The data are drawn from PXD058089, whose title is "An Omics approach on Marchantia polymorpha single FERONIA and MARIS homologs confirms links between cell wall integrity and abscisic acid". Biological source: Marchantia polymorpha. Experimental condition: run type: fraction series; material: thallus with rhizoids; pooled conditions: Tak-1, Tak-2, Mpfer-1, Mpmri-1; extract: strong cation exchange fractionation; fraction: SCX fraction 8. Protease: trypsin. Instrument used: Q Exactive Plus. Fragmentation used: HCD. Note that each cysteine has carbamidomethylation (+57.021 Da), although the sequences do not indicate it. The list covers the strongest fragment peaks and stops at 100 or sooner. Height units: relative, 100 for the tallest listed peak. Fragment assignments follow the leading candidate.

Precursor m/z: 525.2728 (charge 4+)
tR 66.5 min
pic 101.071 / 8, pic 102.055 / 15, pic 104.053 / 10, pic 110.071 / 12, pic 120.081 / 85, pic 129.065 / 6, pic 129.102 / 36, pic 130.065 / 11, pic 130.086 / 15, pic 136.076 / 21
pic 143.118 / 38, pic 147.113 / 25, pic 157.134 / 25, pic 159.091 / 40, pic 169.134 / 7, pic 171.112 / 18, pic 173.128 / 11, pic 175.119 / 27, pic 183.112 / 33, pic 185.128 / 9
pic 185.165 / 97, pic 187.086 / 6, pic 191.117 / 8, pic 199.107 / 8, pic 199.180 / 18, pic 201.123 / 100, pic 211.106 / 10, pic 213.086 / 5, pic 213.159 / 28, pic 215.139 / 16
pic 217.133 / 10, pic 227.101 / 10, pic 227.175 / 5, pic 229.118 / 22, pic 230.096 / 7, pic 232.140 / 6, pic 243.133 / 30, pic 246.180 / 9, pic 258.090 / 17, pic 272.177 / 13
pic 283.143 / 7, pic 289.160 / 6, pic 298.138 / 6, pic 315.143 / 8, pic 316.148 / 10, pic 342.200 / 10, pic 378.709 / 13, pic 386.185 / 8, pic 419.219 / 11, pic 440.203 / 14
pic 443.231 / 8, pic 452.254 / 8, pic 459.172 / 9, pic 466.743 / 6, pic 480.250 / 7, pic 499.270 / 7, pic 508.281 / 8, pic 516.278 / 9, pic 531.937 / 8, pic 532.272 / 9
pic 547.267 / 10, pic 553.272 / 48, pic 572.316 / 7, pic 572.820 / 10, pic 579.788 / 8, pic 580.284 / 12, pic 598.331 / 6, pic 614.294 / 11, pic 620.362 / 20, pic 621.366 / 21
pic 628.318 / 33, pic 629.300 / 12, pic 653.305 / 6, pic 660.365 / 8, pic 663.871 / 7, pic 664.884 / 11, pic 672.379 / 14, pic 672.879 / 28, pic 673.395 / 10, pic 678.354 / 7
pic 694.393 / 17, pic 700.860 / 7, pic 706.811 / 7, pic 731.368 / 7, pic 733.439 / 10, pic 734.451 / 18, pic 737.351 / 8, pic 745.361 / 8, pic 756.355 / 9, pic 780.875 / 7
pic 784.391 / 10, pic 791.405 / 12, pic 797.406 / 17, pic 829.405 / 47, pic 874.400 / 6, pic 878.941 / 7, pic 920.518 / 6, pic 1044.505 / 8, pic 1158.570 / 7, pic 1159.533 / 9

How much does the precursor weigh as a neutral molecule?
Take the m/z, subtract 1.00728, multiply what remains by 4, and you get 2097.062 Da.

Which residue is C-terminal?
K = lysine.

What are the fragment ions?
imm E	102.055
imm M	104.053
imm H	110.071
y1-H2O	129.102
y1-NH3	130.086
y1	147.113
a2	185.165
b2	213.159
y2	246.180
b3	342.200
PCK internal	386.185
y4-NH3	480.250
PCKL internal	499.270
y14 3+	553.272
y10 2+	580.284
y5	598.331
PCKLD internal	614.294
y16 3+	629.300
y12 2+	700.860
y6	745.361
y13 2+	780.875
y14-CH4SO 2+	797.406
y14 2+	829.405
y7	874.400
y15 2+	878.941
y9	1044.505
y10	1159.533

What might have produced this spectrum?
VIEVPCKLDGLEM[Oxidation]TNHVK, 99%

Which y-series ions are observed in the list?
y1, y2, y5, y6, y7, y9, y10, y12, y13, y14, y15 and y16.

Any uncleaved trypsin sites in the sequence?
1, on the C-terminal side of K7.